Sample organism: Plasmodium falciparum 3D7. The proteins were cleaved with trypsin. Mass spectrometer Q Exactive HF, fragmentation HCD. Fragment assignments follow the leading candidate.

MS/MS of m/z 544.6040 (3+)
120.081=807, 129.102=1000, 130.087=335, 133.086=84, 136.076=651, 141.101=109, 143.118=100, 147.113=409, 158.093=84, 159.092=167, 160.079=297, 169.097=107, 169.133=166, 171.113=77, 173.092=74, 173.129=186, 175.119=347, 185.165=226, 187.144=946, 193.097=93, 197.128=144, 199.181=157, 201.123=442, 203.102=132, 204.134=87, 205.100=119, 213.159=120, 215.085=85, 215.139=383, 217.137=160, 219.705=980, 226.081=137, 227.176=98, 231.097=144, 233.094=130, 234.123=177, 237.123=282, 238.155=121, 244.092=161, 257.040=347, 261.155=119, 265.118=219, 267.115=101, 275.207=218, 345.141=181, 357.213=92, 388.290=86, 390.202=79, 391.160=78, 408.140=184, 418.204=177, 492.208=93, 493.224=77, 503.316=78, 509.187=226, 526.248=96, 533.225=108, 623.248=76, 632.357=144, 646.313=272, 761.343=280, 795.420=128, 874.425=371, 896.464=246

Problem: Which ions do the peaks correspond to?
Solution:
120.081: immonium F
129.102: y1-H2O
130.087: y1-NH3
136.076: immonium Y
147.113: y1
205.100: a2
215.085: b2-H2O
233.094: b2
275.207: y2
345.141: TEN internal
357.213: DIK internal
388.290: y3
391.160: ENF internal
408.140: YED internal
492.208: TENF internal
503.316: y4
509.187: TYED internal
623.248: b5
632.357: y5
795.420: y6
896.464: y7

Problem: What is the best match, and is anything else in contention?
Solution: MTENFITYEDIKK, 99%

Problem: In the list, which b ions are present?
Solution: b2 and b5.